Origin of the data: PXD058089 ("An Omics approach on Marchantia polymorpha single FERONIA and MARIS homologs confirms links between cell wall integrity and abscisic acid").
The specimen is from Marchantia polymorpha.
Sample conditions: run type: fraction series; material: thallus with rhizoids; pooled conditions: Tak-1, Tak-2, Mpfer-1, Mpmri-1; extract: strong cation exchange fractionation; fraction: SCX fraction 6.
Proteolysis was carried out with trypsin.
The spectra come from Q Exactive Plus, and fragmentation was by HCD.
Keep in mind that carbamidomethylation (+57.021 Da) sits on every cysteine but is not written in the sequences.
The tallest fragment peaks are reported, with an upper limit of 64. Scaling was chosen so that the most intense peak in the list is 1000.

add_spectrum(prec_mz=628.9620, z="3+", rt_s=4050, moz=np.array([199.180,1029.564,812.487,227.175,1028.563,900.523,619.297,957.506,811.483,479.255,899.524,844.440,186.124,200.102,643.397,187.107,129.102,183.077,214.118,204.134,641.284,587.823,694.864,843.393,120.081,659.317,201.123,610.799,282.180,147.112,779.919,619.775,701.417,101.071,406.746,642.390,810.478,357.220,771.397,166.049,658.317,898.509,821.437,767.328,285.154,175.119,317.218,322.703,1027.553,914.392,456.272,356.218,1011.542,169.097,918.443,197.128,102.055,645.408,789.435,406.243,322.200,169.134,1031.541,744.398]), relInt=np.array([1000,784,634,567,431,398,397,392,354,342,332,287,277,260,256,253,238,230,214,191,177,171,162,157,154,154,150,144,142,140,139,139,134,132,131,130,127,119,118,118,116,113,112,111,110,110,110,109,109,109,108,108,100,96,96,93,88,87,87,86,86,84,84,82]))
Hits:
1) AQGDDHMTEAQAEALLGK	fairly high, 90%
Mass error: -2.2 ppm | Bond coverage: 7 of 17 | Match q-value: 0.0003 | Precursor neutral mass: 1883.864 Da | Order not fixed by the main ion series: A1-Q2, G3-T8, A10-Q11, A12-L15
Annotation:
- 101.071: immonium Q
- 102.055: immonium E
- 129.102: y1-H2O
- 147.112: y1
- 183.077: b2-NH3
- 186.124: y2-H2O
- 187.107: y2-NH3
- 200.102: b2
- 204.134: y2
- 317.218: y3
- 701.417: y7
- 843.393: y16++
- 900.523: y9
- 1011.542: y10-H2O
- 1029.564: y10